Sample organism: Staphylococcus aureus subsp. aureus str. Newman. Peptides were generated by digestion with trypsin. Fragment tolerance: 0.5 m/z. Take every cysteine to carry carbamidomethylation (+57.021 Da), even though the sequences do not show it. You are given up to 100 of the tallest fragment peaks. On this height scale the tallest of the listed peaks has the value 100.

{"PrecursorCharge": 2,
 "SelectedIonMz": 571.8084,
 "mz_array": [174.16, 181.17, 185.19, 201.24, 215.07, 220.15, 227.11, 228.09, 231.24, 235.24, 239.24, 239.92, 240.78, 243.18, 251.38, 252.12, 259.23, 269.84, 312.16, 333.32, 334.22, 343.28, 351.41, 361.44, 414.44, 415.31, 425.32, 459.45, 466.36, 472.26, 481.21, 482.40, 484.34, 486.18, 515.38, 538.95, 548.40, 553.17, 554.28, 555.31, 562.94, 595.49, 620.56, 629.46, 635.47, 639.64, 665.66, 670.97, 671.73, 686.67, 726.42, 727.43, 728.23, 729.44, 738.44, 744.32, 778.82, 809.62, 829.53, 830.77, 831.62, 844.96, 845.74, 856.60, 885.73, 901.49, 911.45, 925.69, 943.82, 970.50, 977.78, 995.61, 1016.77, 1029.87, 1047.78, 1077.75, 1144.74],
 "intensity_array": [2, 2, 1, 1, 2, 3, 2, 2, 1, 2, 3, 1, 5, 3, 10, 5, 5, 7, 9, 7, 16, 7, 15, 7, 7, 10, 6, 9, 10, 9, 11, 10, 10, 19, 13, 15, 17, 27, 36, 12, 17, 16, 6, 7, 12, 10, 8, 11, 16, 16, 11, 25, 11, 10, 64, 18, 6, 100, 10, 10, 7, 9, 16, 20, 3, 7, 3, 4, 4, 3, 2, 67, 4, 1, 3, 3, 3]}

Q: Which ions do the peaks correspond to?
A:
334.22 → y2 +WE
548.40 → y4 +DV
312.16 → b3 +TPI
425.32 → b4 +L
482.40 → b5 +G
595.49 → b6 +L
809.62 → b8 +DV
995.61 → b9 +W
415.31 → y3-H2O
181.17 → b2-H2O
562.94 → p-H2O++

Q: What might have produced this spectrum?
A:
#1 TPILGLDVWE | highly likely